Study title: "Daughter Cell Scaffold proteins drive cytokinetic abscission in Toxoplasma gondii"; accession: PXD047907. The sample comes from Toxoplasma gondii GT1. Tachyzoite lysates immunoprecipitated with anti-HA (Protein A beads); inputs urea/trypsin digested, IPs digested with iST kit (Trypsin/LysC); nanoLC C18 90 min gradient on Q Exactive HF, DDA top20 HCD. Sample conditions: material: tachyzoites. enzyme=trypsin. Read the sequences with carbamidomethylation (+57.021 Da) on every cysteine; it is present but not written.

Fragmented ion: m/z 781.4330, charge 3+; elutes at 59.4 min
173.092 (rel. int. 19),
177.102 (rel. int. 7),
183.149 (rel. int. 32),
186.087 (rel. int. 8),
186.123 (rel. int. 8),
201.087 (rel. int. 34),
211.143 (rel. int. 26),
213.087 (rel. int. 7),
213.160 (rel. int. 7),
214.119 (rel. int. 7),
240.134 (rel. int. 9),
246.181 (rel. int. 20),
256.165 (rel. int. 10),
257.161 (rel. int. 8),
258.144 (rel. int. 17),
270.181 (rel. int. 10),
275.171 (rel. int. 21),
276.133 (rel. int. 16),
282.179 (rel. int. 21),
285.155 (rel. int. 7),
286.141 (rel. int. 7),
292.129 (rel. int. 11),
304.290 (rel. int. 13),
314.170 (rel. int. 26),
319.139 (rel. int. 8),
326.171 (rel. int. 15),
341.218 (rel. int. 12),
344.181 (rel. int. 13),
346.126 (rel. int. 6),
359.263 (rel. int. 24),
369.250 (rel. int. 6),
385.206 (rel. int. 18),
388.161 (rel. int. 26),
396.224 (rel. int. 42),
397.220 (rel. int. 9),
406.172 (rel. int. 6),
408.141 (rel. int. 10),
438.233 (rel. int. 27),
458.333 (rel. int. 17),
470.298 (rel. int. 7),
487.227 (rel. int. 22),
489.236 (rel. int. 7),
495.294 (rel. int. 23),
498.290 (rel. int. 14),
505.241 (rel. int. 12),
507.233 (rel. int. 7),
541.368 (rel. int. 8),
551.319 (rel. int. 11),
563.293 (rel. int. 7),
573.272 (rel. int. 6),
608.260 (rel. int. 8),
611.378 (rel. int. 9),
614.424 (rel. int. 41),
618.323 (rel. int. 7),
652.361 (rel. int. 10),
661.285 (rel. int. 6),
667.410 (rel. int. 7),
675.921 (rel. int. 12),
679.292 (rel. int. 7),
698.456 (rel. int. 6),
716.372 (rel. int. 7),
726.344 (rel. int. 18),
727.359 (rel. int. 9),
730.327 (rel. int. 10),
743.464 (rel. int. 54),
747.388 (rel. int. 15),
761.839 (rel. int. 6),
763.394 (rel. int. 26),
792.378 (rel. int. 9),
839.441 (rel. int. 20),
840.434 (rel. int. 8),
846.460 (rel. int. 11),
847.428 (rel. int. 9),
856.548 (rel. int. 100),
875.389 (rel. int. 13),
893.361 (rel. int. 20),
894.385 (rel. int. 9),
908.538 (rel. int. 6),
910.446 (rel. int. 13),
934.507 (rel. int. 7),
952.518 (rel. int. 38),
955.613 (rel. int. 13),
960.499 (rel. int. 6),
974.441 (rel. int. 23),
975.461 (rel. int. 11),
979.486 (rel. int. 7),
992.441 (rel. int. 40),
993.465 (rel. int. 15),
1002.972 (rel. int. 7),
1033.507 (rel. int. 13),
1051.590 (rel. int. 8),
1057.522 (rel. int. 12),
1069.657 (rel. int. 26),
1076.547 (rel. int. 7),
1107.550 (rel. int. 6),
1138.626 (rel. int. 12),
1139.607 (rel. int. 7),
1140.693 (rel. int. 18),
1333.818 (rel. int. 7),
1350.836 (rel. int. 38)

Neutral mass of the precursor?
Take the m/z, subtract 1.00728, multiply what remains by 3, and you get 2341.277 Da.

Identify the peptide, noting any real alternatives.
  AELATDEYVPLANVLEGVVIVK | very high, 99%

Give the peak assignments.
173.092 a2+, 201.087 b2+, 246.181 y2+, 256.165 internal GVV, 282.179 internal PLA, 285.155 internal ANV, 286.141 internal EGV, 314.170 b3+, 346.126 internal TDE, 359.263 y3+, 369.250 internal GVVI, 385.206 b4+, 396.224 internal PLAN, 408.141 internal DEY, 458.333 y4+, 489.236 internal EYVP, 495.294 internal PLANV, 614.424 y6+, 667.410 y13-NH3++, 675.921 y13++, 730.327 b7+, 743.464 y7+, 856.548 y8+, 955.613 y9+, 974.441 b9-H2O+, 1069.657 y10+, 1140.693 y11+, 1333.818 y13-NH3+, 1350.836 y13+

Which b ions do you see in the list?
b2, b3, b4 and b7.